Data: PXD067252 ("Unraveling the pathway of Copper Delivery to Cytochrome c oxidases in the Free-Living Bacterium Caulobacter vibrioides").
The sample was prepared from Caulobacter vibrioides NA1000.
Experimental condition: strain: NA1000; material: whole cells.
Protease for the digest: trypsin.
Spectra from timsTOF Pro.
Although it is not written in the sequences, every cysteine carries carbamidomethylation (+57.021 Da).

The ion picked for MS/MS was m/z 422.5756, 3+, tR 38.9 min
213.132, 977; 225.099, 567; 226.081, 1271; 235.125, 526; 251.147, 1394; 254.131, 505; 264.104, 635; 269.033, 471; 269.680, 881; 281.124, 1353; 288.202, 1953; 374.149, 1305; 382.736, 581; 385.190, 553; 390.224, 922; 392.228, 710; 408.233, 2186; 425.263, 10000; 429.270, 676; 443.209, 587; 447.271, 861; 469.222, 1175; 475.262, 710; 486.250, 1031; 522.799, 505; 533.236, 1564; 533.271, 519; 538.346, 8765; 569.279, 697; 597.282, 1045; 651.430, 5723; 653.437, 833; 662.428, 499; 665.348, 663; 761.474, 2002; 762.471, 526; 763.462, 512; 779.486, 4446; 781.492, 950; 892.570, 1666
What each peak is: 288.202 = y2, 425.263 = y3, 213.132 = y3^2, 538.346 = y4, 269.680 = y4^2, 651.430 = y5, 779.486 = y6, 892.570 = y7, 374.149 = b3, 408.233 = y3-17, 762.471 = y6-17, 225.099 = b2-18, 226.081 = b2-17, 469.222 = b4-18, 597.282 = b5-18
Sequence: QNMLQLIHLR (almost certain)
Mass error: -1.9 ppm; Explained intensity: 68%; Species: Caulobacter vibrioides; Neutral mass: 1264.705 Da; Order taken from the database: Q1-M3, L9-R10